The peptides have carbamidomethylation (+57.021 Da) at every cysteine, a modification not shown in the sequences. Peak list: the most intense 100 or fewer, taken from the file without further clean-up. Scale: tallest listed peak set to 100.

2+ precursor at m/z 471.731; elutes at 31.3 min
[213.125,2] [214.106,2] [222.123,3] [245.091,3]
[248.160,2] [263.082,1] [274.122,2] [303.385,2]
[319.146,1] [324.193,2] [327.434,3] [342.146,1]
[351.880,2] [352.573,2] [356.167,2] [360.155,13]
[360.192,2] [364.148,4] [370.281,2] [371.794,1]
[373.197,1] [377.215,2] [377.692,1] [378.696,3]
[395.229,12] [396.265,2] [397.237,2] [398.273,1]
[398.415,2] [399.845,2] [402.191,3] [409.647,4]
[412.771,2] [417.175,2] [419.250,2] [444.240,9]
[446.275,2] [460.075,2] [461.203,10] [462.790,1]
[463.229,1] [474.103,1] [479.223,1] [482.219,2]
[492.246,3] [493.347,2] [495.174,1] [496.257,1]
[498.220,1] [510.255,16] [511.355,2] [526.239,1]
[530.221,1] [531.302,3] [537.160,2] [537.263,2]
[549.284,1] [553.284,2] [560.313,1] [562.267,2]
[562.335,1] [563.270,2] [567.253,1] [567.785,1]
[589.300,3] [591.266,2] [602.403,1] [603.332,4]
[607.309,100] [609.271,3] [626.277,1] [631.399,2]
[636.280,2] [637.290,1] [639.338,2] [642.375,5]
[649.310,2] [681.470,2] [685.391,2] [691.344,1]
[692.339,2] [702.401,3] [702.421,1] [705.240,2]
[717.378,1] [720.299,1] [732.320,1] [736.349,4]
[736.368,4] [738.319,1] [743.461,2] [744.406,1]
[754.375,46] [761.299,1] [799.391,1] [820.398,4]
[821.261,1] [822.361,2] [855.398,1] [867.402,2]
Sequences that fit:
  STFPDFTK (99%)
Modifications: none | Calculated mass: 941.4494 Da | Explained intensity: 57% | Bonds covered: 5 of 7 | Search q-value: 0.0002 | Taxon: Caulobacter vibrioides | Neutral mass: 941.447 Da
Identified fragments: 248.160 -> y2, 360.155 -> int(FPD), 364.148 -> int(DFT), 377.215 -> y3-H2O, 377.692 -> y6++, 395.229 -> y3, 461.203 -> int(TFPD), 492.246 -> y4-H2O, 510.255 -> y4, 530.221 -> b5-H2O, 589.300 -> y5-H2O, 607.309 -> y5, 736.368 -> y6-H2O, 754.375 -> y6

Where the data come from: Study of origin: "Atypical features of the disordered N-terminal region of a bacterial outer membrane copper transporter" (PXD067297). The sample originates from Caulobacter vibrioides NA1000. Sample conditions: strain: NA1000; medium: PYE. The peptides come from proteins digested with trypsin. The data come from timsTOF Pro.